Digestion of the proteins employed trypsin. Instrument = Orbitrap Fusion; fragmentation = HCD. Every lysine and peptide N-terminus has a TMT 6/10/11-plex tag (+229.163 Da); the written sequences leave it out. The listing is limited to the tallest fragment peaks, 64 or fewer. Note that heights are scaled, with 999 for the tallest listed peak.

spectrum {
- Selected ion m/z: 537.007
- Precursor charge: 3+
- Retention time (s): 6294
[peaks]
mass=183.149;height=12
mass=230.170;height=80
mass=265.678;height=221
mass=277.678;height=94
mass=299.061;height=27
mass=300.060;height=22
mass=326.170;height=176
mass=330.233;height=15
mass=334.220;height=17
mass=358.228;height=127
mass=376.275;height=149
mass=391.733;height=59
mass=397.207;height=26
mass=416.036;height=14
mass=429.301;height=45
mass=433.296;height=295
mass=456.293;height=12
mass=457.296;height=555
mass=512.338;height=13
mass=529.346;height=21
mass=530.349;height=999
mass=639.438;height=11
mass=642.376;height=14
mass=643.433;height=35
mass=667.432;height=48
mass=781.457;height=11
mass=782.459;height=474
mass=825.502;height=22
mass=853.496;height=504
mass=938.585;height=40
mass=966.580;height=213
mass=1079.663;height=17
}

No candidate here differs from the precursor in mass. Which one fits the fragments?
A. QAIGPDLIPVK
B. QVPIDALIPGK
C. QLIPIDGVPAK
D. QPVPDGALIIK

It is B, QVPIDALIPGK.

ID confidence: 0.99
Fragment annotation:
y1: 376.28
y2: 433.30
y3: 530.35
y3++: 265.68
y4: 643.43
b1: 358.23
b2: 457.30
b4: 667.43
b5: 782.46
b6: 853.50
b7: 966.58
b8: 1079.66
y3-H2O: 512.34
a1: 330.23
a2: 429.30
a4: 639.44
a6: 825.50
a7: 938.59
internal-PID: 326.17
internal-PIDA: 397.21
tag ion: 230.17